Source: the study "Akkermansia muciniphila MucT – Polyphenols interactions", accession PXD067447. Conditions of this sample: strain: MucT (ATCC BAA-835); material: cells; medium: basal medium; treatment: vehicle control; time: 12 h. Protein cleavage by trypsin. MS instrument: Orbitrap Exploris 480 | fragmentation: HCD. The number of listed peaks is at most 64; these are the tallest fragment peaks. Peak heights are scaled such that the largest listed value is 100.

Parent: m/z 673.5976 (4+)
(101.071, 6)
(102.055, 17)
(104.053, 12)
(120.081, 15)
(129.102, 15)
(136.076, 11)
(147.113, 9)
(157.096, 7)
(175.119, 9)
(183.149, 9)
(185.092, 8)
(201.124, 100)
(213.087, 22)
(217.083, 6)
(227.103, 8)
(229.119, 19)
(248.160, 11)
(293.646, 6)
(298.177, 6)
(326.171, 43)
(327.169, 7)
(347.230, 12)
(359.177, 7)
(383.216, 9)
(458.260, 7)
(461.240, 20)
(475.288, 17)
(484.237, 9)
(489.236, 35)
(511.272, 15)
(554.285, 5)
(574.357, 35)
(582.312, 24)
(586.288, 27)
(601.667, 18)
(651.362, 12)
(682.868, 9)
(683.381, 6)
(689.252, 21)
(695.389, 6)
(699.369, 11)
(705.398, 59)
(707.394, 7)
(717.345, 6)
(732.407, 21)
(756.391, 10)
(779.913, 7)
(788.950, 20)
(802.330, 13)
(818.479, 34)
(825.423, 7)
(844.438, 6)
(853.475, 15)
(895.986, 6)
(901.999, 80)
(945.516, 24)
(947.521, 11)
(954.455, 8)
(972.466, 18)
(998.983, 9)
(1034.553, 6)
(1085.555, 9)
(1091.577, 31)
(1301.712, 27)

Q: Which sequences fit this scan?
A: SPGSMDNISPEIVARIAEEIAQAHR
Est. probability: 99%

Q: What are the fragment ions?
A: immonium Q at 101.071; immonium E at 102.055; immonium M at 104.053; a2 at 157.096; y1 at 175.119; b2 at 185.092; internal ISP at 298.177; y3 at 383.216; y4 at 511.272; y5 at 582.312; y16^3+ at 601.667; y12^2+ at 682.868; b7 at 689.252; y6 at 695.389; y13^2+ at 732.407; y14^2+ at 788.950; b8 at 802.330; b16-H2O^2+ at 825.423; y15^2+ at 853.475; y16^2+ at 901.999; y17^2+ at 945.516; b19^2+ at 998.983
Looks chimeric with: DIPDIYPIGSEIMVQVTK (3+, m/z 673.36): y1 at 147.113; b2 at 229.119; y2 at 248.160; b3 at 326.171; y3 at 347.230; y4 at 475.288; b5 at 554.285; y5 at 574.357; y6 at 705.398; b6 at 717.345; y7 at 818.479; y8 at 947.521; y9 at 1034.553; y10 at 1091.577; y12 at 1301.712